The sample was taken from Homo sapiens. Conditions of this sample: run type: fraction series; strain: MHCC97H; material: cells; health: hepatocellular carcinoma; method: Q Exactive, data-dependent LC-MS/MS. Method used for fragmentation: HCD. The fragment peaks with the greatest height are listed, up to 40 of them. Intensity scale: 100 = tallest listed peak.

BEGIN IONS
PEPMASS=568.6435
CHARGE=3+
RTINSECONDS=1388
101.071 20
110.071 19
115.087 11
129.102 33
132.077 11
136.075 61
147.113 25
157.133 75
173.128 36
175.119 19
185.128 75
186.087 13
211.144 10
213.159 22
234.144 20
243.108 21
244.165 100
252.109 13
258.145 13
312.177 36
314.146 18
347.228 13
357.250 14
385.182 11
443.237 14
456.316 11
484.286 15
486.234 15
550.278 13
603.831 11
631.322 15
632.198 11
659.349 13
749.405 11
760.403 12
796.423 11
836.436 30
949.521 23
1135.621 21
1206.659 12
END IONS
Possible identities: {"IAANQASVISHQHLSK": 0.99}
Modified residues: none
Error: -1.6 ppm
Order taken from the database: I1-A2, A3-Q5, S7-V8, H11-Q12
Assigned peaks:
ion	m/z
y1	147.113
y2	234.144
y3	347.228
y4	484.286
y6	749.405
y7	836.436
y8	949.521
y10	1135.621
y11	1206.659
y11²⁺	603.831
y14²⁺	760.403
b2	185.128
y1-H2O	129.102
y12-NH3²⁺	659.349
a2	157.133
int. AN	186.087
int. VI	213.159
int. NQ	243.108
int. ASV	258.145
int. ANQ	314.146
int. AANQ	385.182
immonium Q	101.071
immonium H	110.071